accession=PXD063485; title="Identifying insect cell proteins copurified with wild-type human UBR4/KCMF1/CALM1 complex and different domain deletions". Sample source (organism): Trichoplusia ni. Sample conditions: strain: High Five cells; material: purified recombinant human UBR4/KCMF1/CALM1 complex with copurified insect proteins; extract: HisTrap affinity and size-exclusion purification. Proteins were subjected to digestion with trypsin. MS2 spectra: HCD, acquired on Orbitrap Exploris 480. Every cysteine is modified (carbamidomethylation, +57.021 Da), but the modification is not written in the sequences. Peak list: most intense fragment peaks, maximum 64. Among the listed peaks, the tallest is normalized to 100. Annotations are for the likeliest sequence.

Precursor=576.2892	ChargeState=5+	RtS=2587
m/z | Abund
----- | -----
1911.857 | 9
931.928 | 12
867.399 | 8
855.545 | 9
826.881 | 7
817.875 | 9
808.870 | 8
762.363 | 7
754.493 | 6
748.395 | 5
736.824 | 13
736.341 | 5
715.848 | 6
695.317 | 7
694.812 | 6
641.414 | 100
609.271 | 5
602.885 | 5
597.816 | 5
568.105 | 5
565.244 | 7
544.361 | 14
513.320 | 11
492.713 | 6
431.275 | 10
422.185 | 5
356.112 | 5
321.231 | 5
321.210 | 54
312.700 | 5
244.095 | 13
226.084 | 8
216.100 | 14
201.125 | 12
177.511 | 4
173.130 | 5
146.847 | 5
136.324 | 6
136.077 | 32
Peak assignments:
y3 431.275
y4 544.361
y5 641.414
y5(2+) 321.210
y6 754.493
y7 855.545
y20(3+) 748.395
b2 244.095
y5-NH3(2+) 312.700
b2-H2O 226.084
b3-NH3 356.112
a2 216.100
SL-CO internal 173.130
SL internal 201.125
immonium Y 136.077
Ranking: {"NEEVYGVHSTYDHSLAGYTLPLQRK": "high, 90%"}
Monoisotopic mass: 2876.4093 Da; Precursor error: +0.1 ppm; Share of listed intensity explained: 64%; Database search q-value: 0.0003; From protein: Ataxin-2-like protein (LOC113495904, A0A7E5VQT9); Position in protein: 186-210; Species: Trichoplusia ni; Measured neutral mass: 2876.410 Da